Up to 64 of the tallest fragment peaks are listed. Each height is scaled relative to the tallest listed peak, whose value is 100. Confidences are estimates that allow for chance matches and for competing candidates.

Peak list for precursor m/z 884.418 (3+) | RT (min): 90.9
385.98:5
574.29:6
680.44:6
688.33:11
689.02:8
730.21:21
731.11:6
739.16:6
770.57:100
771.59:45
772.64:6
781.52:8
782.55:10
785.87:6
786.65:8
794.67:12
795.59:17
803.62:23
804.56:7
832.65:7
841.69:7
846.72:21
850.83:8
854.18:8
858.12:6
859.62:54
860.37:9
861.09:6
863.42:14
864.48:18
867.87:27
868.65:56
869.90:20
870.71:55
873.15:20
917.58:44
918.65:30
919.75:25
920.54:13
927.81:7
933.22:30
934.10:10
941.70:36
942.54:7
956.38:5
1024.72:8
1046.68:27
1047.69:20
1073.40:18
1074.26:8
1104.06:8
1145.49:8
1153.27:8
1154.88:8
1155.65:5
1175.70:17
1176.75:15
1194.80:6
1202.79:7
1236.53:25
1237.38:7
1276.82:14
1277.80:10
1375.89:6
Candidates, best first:
1. [Carbamyl]-HYYPHGVEYGETEEFPVQVVTK (leaning)
Identified fragments: y7 at 770.57, y7 isotope at 771.59, y8 at 917.58, b15++ at 941.70, y8 isotope at 918.65, b14++ at 867.87, y9 at 1046.68, y21++ at 1236.53, b13++ at 803.62, y9 isotope at 1047.69, y19++ at 1073.40, y10 at 1175.70, y10 isotope at 1176.75, y11 at 1276.82, b13-H2O++ at 794.67, b11++ at 688.33, y11 isotope at 1277.80, b19++ at 1153.27, y18++ at 1024.72, y20++ at 1154.88, y16++ at 927.81, b20++ at 1202.79, y5 at 574.29, b12++ at 739.16, y7++ at 385.98

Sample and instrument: The material is from Bacillus subtilis subsp. subtilis str. 168. Proteins were digested with trypsin. Fragmentation | CID. The fragment scans are low resolution (about ±0.5 m/z).